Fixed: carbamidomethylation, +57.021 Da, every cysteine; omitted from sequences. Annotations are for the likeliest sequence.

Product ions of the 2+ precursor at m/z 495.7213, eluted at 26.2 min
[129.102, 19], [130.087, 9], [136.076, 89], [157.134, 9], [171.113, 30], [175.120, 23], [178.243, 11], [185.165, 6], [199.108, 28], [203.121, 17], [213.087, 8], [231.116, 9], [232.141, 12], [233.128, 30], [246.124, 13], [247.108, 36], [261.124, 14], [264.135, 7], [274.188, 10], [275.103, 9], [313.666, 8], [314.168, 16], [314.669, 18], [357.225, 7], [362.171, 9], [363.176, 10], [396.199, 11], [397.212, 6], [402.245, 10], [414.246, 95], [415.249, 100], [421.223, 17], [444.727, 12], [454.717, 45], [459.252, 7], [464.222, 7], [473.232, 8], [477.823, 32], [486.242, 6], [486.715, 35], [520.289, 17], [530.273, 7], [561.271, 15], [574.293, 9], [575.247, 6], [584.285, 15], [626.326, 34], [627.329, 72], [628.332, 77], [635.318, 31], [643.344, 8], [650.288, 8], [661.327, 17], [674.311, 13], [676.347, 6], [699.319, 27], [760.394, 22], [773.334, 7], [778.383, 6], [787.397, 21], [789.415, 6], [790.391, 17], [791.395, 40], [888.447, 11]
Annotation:
y1 175.12
y2 274.19
y3 421.22
y4 584.29
y5 699.32
y3-CH4SO 357.23
y4-CH4SO 520.29
y5-CH4SO 635.32
b2-NH3 275.10
a2 264.14
parent-H2O^2 486.72
immonium Y 136.08
First choice: QYDYM(ox)VR - very high
Elemental formula: C43H63N11O14S
Calculated mass: 989.4277 Da
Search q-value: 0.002
Precursor neutral mass: 989.428 Da

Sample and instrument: The sample was prepared from Moorella thermoacetica ATCC 39073. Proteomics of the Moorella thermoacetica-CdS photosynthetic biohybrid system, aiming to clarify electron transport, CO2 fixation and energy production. For digestion, trypsin was used. The instrument in this experiment was Orbitrap Fusion Lumos; ions were fragmented by HCD.